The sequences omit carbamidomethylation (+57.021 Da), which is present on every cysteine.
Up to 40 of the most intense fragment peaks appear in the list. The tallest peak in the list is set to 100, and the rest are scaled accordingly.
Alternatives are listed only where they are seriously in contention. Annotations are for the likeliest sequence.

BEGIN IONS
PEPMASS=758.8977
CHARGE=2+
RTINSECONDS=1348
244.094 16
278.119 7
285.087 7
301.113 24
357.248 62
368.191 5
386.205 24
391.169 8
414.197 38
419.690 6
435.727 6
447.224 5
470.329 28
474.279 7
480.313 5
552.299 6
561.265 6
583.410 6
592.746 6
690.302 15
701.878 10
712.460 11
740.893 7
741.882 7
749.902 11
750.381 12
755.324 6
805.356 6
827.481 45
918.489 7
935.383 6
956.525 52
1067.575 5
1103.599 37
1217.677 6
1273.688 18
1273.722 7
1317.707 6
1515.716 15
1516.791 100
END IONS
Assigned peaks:
1516.791: parent
357.248: y3
956.525: y8
827.481: y7
414.197: b4
1103.599: y9
470.329: y4
386.205: a4
301.113: b3
1273.688: y11
244.094: b2
690.302: b6
750.381: parent-NH3^2
712.460: y6
749.902: parent-H2O^2
701.878: y12^2
561.265: b5
552.299: y9^2
583.410: y5
447.224: internal EGLF
Candidates:
* NEGLFEDEILPIK (near certain, 99%)
PTMs: none | Elemental formula: C69H109N15O23 | Theoretical neutral mass: 1515.7821 Da | Error: -0.8 ppm | Backbone bonds with an ion: 10 of 12 | Order not shown by the fragments: P11-K13

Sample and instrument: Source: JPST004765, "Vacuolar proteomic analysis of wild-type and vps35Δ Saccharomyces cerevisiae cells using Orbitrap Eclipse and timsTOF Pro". The sample derives from Saccharomyces cerevisiae. Label-free proteomics of vacuoles isolated from wild-type and vps35Δ (retromer-deficient) Saccharomyces cerevisiae BY4741 cells harvested at stationary phase. The aim is to identify retromer cargoes that accumulate on vacuoles when retromer fails and that promote vacuolar membrane curvature linked to lipid droplet degradation. The sample: strain: BY4741; material: isolated vacuoles; genotype: wild type; time: stationary phase. The digest was prepared with trypsin.